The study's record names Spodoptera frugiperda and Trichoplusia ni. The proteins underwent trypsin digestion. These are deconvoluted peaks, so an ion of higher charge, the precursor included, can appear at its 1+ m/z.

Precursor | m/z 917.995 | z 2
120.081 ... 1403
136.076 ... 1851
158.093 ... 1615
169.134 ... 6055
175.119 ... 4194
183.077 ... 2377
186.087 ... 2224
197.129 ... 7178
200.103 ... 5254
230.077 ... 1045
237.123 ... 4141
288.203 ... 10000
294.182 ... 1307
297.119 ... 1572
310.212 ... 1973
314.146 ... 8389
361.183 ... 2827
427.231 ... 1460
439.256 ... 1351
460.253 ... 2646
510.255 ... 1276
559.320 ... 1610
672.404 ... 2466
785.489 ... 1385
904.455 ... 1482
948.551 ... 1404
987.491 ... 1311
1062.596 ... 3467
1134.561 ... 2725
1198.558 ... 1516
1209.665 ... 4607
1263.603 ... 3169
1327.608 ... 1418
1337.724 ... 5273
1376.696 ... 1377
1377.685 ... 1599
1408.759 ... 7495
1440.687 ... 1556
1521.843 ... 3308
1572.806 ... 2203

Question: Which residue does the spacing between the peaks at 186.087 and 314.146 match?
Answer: Measured gap 128.059 versus residue mass 128.059: a match to glutamine (Q).

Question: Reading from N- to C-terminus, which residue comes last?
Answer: R, that is, arginine.

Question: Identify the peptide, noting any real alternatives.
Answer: NAQLAQFNYILVVGER (very strong)

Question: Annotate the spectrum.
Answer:
- 314.146: b3+
- 1408.759: y12+
- 1337.724: y11+
- 200.103: AQ internal
- 1209.665: y10+
- 175.119: y1+
- 1062.596: y9+
- 1521.843: y13+
- 361.183: y3+
- 460.253: y4+
- 672.404: y6+
- 186.087: b2+
- 136.076: imm Y
- 158.093: a2+
- 559.320: y5+
- 297.119: b3-NH3+
- 427.231: b4+
- 948.551: y8+
- 120.081: imm F
- 785.489: y7+

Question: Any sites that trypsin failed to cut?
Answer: Count: 0.

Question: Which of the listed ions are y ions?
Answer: y1, y3, y4, y5, y6, y7, y8, y9, y10, y11, y12 and y13.

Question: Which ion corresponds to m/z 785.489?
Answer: The ion y7+ gives the peak at m/z 785.489; it corresponds to the last 7 residues (ILVVGER), charge 1+.